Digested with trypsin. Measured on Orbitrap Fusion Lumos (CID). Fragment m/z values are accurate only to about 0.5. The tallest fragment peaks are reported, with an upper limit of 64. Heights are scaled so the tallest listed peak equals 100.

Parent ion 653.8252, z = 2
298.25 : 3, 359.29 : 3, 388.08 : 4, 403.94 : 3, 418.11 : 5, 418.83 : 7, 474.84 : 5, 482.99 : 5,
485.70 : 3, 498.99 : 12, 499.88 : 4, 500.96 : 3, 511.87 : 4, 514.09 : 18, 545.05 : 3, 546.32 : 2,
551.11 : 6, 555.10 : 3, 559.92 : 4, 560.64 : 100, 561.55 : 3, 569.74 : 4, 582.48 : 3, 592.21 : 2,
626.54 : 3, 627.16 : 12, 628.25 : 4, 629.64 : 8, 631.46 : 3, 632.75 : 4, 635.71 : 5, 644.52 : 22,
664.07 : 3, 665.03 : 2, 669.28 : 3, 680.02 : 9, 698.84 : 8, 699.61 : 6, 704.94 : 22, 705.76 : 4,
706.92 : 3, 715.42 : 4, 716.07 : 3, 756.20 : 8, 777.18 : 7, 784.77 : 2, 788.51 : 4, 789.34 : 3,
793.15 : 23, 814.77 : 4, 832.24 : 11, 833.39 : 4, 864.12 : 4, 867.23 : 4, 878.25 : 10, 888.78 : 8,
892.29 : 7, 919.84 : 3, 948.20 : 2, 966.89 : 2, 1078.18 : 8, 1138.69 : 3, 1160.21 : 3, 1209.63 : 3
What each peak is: 388.08 y3; 551.11 y4; 680.02 y5; 793.15 y6; 892.29 y7; 560.64 y9^2+; 514.09 b5; 627.16 b6; 756.20 b7; 644.52 prec-H2O^2+; 628.25 b6 isotope
Match: GEPMVIEYNVR, very high
PTMs: none
Chemical formula: C57H91N15O18S
Calculated mass: 1305.6387 Da
Precursor error: -2.2 ppm
Explained intensity: 46%
Cleavages seen: 6 of 10
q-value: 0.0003
Measured neutral mass: 1305.636 Da